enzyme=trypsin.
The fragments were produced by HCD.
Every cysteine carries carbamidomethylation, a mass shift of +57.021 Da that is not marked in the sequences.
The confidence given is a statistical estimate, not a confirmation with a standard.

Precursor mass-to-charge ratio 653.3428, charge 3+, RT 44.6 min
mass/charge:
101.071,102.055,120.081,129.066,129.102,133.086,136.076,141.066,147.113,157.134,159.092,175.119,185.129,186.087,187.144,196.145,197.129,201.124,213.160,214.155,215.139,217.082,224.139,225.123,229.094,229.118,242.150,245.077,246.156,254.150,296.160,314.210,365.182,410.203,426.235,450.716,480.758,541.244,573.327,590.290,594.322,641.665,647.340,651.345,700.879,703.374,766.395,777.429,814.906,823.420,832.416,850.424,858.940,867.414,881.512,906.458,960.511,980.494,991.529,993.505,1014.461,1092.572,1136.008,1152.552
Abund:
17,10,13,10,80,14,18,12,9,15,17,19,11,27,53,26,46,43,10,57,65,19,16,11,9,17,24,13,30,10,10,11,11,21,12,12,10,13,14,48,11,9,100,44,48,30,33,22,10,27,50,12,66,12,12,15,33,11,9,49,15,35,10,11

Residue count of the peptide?
It has 17 residues.

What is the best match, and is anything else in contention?
1. QLANMVNNLKEISQEAR: 0.99

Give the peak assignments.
{"y1": 175.119, "y2": 246.156, "y5": 590.290, "y6": 703.374, "y7": 832.416, "y8": 960.511, "y8++": 480.758, "y10++": 594.322, "y11++": 651.345, "y12++": 700.879, "y13++": 766.395, "y14++": 823.420, "y15++": 858.940, "b2": 242.150, "y14-NH3++": 814.906, "y15-NH3++": 850.424, "b2-H2O": 224.139, "b2-NH3": 225.123, "b3-NH3": 296.160, "b4-NH3": 410.203, "b5-NH3": 541.244, "b8-H2O": 867.414, "b9-H2O": 980.494, "a1": 101.071, "a2": 214.155, "parent-H2O+++": 647.340, "int LA-CO": 157.134, "int LA": 185.129, "int AN": 186.087, "int IS": 201.124, "int NN": 229.094, "E immonium": 102.055}

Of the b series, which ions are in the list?
b2.